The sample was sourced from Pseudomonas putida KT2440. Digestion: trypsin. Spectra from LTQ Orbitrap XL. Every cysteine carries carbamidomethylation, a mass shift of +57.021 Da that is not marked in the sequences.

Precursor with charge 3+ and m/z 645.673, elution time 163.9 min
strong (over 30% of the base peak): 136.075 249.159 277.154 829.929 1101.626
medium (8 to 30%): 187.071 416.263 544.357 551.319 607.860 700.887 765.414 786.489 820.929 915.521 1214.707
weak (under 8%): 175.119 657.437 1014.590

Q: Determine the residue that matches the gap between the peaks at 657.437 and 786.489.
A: Gap 129.052: glutamate (E), residue mass 129.043.

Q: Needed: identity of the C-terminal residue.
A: Arginine, written R.

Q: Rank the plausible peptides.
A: {"YLEEGELSVEEIKAGLR": 0.99}

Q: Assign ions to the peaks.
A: imm(Y) (136.08), y1 (175.12), int(EG) (187.07), a2 (249.16), b2 (277.15), y4 (416.26), y5 (544.36), y10^2 (551.32), y11^2 (607.86), y6 (657.44), y13^2 (700.89), y14^2 (765.41), y7 (786.49), y15-18^2 (820.93), y15^2 (829.93), y8 (915.52), y9 (1014.59), y10 (1101.63), y11 (1214.71)

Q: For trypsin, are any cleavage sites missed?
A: 1 left uncut: after K13.

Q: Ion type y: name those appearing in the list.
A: y1, y4, y5, y6, y7, y8, y9, y10, y11, y13, y14 and y15.

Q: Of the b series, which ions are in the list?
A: b2.